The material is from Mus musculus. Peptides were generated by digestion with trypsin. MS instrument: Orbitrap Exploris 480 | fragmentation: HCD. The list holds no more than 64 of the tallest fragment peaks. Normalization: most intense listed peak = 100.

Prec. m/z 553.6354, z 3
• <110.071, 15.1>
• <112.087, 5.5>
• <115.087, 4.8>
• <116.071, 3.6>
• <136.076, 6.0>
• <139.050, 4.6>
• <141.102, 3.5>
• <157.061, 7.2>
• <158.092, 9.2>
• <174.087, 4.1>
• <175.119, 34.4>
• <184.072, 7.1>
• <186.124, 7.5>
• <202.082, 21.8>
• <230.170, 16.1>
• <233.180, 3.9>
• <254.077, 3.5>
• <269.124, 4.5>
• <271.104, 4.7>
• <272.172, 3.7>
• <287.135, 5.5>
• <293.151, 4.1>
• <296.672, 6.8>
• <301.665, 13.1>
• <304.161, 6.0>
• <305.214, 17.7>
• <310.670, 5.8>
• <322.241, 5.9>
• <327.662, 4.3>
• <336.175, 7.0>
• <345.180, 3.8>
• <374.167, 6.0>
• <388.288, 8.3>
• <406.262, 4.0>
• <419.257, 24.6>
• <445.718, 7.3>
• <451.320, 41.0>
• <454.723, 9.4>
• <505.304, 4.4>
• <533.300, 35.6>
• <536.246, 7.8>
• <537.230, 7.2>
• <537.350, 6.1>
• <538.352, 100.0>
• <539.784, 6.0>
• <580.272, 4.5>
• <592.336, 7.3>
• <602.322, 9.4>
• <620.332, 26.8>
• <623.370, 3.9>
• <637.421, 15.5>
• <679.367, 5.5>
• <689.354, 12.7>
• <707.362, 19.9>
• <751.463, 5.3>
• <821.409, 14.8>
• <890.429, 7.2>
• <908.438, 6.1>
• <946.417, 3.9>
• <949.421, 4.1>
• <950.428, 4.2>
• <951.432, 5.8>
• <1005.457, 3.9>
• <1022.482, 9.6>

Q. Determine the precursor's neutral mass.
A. 1657.884 Da, found by subtracting 1.00728 from the m/z and multiplying the difference by 3.

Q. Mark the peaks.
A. [(174.087, "internal NS-CO"), (184.072, "internal NS-H2O"), (202.082, "internal NS"), (305.214, "tag ion"), (419.257, "b1"), (451.320, "y1"), (505.304, "a2"), (533.300, "b2"), (538.352, "y2"), (592.336, "a3"), (602.322, "b3-H2O"), (620.332, "b3"), (637.421, "y3"), (679.367, "a4"), (689.354, "b4-H2O"), (707.362, "b4"), (751.463, "y4"), (821.409, "b5"), (890.429, "b6-H2O"), (908.438, "b6"), (1005.457, "b7-NH3"), (1022.482, "b7")]

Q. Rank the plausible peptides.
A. (tmtpro)-NNSSNSNVSK(tmtpro)
Confidence: confident, 99%

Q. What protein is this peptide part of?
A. Bromodomain-containing protein 4 (Brd4, Q9ESU6), residues 577 to 586.

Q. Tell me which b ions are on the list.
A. b1, b2, b3, b4, b5, b6 and b7.

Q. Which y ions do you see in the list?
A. y1, y2, y3 and y4.

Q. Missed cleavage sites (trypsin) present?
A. No missed cleavages.